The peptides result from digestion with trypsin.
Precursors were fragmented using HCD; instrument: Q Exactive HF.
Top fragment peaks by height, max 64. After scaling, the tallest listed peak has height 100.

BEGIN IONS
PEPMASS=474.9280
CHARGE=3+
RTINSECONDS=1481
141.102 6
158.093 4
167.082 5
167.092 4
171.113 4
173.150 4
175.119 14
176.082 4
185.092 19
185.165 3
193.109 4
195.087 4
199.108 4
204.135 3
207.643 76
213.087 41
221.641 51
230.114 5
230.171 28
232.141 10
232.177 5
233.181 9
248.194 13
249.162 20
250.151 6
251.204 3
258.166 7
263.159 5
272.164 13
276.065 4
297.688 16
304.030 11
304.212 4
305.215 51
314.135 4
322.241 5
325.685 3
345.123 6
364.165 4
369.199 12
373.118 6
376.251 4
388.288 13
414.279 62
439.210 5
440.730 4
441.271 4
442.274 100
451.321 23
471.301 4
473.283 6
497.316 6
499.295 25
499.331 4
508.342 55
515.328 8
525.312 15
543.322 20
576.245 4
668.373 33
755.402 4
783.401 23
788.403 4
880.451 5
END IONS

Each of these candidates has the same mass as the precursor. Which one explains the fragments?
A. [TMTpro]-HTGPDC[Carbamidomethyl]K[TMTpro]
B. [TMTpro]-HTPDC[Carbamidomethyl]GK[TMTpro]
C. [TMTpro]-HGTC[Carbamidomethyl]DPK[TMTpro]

B: [TMTpro]-HTPDC[Carbamidomethyl]GK[TMTpro].

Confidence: very strong, 99%
Annotation: 171.113: int. TP-CO | 185.092: int. PD-CO | 199.108: int. TP | 213.087: int. PD | 221.641: b(1) 2+ | 263.159: b(2)-H2O 2+ | 272.164: b(2) 2+ | 276.065: int. DC[Carbamidomethyl] | 305.215: intact tag | 314.135: int. TPD | 369.199: b(4)-H2O 2+ | 373.118: int. PDC[Carbamidomethyl] | 414.279: a(1) | 440.730: y(5) 2+ | 442.274: b(1) | 451.321: y(1) | 508.342: y(2) | 515.328: a(2) | 525.312: b(2)-H2O | 543.322: b(2) | 668.373: y(3) | 755.402: b(4) | 783.401: y(4) | 880.451: y(5)